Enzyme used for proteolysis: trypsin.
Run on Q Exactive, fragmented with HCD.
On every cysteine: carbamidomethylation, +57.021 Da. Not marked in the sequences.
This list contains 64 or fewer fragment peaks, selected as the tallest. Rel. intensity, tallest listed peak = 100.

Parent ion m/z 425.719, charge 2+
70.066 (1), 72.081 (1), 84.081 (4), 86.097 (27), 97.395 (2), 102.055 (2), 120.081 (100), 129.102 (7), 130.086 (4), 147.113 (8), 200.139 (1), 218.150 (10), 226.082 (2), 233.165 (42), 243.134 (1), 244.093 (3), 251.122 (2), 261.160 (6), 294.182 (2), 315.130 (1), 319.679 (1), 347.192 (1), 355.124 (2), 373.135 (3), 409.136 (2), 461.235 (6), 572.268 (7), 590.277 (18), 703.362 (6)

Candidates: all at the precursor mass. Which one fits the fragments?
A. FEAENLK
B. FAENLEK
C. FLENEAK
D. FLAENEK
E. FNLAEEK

C, sequence FLENEAK.

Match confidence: 0.99
Assignments: imm. K-NH3 = 84.081 | imm. L/I = 86.097 | imm. E = 102.055 | imm. F = 120.081 | y(1)-H2O = 129.102 | y(1)-NH3 = 130.086 | y(1) = 147.113 | y(2)-H2O = 200.139 | y(2) = 218.150 | int. EN-H2O = 226.082 | a(2) = 233.165 | int. LE = 243.134 | int. EN = 244.093 | b(2) = 261.160 | int. NEA = 315.130 | y(3) = 347.192 | int. ENE-H2O = 355.124 | int. ENE = 373.135 | y(4) = 461.235 | y(5)-H2O = 572.268 | y(5) = 590.277 | y(6) = 703.362